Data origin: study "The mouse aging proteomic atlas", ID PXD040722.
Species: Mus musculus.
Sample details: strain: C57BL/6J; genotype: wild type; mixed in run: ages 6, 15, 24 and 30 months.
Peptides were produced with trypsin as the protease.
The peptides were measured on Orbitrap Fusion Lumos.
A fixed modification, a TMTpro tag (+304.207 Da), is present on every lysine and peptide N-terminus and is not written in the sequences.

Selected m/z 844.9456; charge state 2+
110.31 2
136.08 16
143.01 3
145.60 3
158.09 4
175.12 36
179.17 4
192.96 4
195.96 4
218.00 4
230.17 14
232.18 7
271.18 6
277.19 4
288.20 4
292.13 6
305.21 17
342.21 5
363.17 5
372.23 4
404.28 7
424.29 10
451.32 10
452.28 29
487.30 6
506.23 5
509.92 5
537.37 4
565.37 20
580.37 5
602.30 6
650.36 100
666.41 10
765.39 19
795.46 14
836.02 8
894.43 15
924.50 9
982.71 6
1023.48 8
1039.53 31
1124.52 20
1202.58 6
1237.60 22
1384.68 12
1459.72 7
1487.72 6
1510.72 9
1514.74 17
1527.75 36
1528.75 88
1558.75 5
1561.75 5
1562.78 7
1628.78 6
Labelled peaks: {"y1": 175.12, "y2": 288.20, "y4": 487.30, "y5": 650.36, "y6": 765.39, "y7": 894.43, "y8": 1023.48, "y9": 1124.52, "y10": 1237.60, "b1": 452.28, "b2": 565.37, "b3": 666.41, "b4": 795.46, "b5": 924.50, "b6": 1039.53, "y1-NH3": 158.09, "y2-NH3": 271.18, "y3-NH3": 342.21, "a1": 424.29, "a2": 537.37, "internal-YQ": 292.13, "internal-YQA": 363.17, "Imm-Y": 136.08, "tag ion": 305.21}
Assignment: FITEEDYQALR
Match confidence: confident, 99%
Also possible: n/a
Mods: only the fixed ones; Chemical formula: C70[13C]7H118N16[15N]2O24; Calculated mass: 1687.8742 Da; Precursor error: +1.5 ppm; Share of listed intensity explained: 57%; Bonds covered: 9 of 10; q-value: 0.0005; Precursor neutral mass: 1687.877 Da; Residues whose order the peaks leave open: Q8-A9